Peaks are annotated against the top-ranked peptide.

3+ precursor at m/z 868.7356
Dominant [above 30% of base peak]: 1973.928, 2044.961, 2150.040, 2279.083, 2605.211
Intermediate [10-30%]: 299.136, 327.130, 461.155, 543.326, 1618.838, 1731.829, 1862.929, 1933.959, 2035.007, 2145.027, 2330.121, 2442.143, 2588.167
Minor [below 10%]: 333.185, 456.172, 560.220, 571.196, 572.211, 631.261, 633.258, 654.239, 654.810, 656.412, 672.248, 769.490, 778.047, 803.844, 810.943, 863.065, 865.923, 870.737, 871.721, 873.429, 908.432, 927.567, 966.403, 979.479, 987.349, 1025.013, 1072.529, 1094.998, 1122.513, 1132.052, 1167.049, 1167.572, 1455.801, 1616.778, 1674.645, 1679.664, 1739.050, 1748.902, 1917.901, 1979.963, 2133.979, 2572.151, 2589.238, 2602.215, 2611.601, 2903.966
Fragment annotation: 461.155 = b3; 560.220 = b4; 631.261 = b5; 863.065 = parent-NH3(3+); 865.923 = y16(2+); 1072.529 = y20(2+); 1616.778 = y15; 1973.928 = y18; 2044.961 = y19; 2330.121 = y21
First choice: NC(cam)WVAGWNPTSATGNHMTMSILR
Assignment confidence: 90%
Modified residues: carbamidomethylation on C2
Elemental formula: C111H170N34O33S3
Calculated monoisotopic mass: 2603.1832 Da
Matched intensity: 19%
Cleavages seen: 6 of 22
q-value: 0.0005
Protein match: Inactive serine protease 54 (Prss54, Q7M756)
Species: Mus musculus
Precursor neutral mass: 2603.185 Da
Order taken from the database: N1-C2, G6-W7, P9-R23

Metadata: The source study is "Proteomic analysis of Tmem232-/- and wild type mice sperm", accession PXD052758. Origin (species): Mus musculus. Sperm lysed in 8 M urea with protease inhibitors, sonicated, BCA-quantified, trypsin-digested, TMT-labelled; UPLC coupled to timsTOF Pro; MaxQuant search against UniProt mouse. Conditions of this sample: material: sperm from caudal epididymis; time: 8 weeks old; multiplexed genotypes: Tmem232 knockout and wild type. Cleavage enzyme: trypsin. Source instrument: timsTOF Pro. The peak lists were processed by MaxQuant, which moves fragments of known charge to their 1+ m/z.